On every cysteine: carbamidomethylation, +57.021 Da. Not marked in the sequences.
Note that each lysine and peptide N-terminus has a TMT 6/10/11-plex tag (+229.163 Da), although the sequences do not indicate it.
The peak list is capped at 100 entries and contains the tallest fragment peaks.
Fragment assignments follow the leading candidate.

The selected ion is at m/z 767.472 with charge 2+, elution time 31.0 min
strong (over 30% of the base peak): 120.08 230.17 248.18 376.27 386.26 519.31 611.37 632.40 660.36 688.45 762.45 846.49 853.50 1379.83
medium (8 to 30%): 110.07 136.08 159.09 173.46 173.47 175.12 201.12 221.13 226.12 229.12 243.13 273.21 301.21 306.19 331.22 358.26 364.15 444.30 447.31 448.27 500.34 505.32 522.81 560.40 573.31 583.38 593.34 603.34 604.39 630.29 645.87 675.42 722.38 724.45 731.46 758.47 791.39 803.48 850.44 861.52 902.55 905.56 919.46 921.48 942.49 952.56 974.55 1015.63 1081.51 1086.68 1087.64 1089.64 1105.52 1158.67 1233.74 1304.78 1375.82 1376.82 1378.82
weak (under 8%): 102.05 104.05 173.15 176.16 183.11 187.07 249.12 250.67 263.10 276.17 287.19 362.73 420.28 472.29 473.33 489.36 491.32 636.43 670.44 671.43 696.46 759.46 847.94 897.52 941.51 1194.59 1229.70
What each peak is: {"y1 +K": 376.27, "y2 +A": 447.31, "y3 +L": 560.40, "y4 +Q": 688.45, "y5 +D": 803.48, "y6 +V": 902.55, "y7 +L": 1015.63, "y8 +A": 1086.68, "y9 +F": 1233.74, "b1 +A": 301.21, "b2 +F": 448.27, "b3 +A": 519.31, "b4 +L": 632.40, "b5 +V": 731.46, "b6 +D": 846.49, "b7 +Q": 974.55, "b8 +L": 1087.64, "b9 +A": 1158.67, "y1-H2O": 358.26, "y4-H2O": 670.44, "y4-NH3": 671.43, "a1": 273.21, "a2": 420.28, "a3": 491.32, "p-H2O 2+": 758.47, "immonium F": 120.08, "intact tag": 230.17}
Match: AFALVDQLAK 99%
Formula: C66[13C]8H122N14[15N]2O18
Bond coverage: 9 of 9
Protein: Peroxisomal membrane protein PEX14 (CTHT_0043690, G0S8W7)
Position in protein: 147-156
Observed mass: 1532.929 Da
Apparently also in the isolation window: ELMGMQGELCAQEFGLTR, 3+, precursor 767.04. Ions: y1 175.12, y2 276.17, b2 472.29, y5 593.34, b3 603.34, b4 660.36, y6 722.38, b5 791.39, y7 850.44, b6 919.46, y8 921.48, y9 1081.51, b8 1105.52, y10 1194.59

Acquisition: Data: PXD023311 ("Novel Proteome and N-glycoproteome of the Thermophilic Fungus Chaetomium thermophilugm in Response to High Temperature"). The sample was obtained from Thermochaetoides thermophila. Sample details: strain: CGMCC 3.17990; material: mycelium; medium: CCM medium; time: 3 days growth; temperature: 30, 50 and 55 °C mixed in one TMT set; fraction: 18. Proteins were cut into peptides with trypsin. Fragment spectra were generated by HCD and measured on Q Exactive Plus.